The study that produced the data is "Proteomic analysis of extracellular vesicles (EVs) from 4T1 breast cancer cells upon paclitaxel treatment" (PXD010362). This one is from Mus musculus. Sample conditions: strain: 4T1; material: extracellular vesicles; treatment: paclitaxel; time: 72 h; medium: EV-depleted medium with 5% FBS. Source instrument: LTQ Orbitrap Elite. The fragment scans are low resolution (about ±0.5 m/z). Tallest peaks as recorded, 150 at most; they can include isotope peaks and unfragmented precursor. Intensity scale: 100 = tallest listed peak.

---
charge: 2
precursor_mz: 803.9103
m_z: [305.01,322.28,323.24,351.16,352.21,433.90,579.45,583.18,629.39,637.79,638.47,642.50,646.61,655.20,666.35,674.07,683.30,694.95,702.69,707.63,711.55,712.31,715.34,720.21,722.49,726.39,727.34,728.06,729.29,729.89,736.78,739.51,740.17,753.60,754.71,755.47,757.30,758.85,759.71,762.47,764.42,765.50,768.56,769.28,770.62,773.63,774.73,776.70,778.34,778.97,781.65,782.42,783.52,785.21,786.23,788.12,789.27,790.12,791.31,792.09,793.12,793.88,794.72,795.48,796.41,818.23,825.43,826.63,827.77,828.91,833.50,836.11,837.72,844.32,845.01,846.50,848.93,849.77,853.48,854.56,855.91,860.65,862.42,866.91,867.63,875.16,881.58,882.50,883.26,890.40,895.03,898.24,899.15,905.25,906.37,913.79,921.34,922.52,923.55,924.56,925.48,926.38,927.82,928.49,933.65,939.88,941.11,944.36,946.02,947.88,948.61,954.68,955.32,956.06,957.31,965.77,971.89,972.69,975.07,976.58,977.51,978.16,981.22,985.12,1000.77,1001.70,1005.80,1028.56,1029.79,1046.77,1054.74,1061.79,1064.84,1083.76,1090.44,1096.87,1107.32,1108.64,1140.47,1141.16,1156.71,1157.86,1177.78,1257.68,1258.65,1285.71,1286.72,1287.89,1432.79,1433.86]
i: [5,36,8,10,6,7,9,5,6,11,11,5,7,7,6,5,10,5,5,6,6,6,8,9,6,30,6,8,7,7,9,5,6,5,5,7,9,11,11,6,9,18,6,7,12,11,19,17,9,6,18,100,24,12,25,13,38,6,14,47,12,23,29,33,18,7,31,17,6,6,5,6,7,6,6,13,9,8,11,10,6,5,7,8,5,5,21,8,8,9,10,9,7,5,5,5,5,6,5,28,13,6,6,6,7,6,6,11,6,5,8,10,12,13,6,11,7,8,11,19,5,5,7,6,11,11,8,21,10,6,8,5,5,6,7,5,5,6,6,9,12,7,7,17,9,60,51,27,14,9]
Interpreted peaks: 782.42 (b7), 1285.71 (b11), 1286.72 (b11 iso1), 322.28 (y2), 825.43 (y6), 726.39 (y5), 924.56 (y7), 783.52 (b7 iso1), 881.58 (b8), 1028.56 (b9), 765.50 (b7-NH3), 1257.68 (a11), 1432.79 (b12), 925.48 (y7 iso1), 1156.71 (b10), 853.48 (a8), 683.30 (b6), 1433.86 (b12 iso1), 764.42 (b7-H2O), 579.45 (y4), 882.50 (b8 iso1), 1157.86 (b10 iso1), 666.35 (b6-NH3), 727.34 (y5 iso1)
Candidate: (-nh3)-QGFPNRVVFQEFR
Probability: 0.99
Next best: none found
Modifications: ammonia loss on the N-terminus
Species: Mus musculus
Measured neutral mass: 1605.806 Da
Order taken from the database: Q1-R6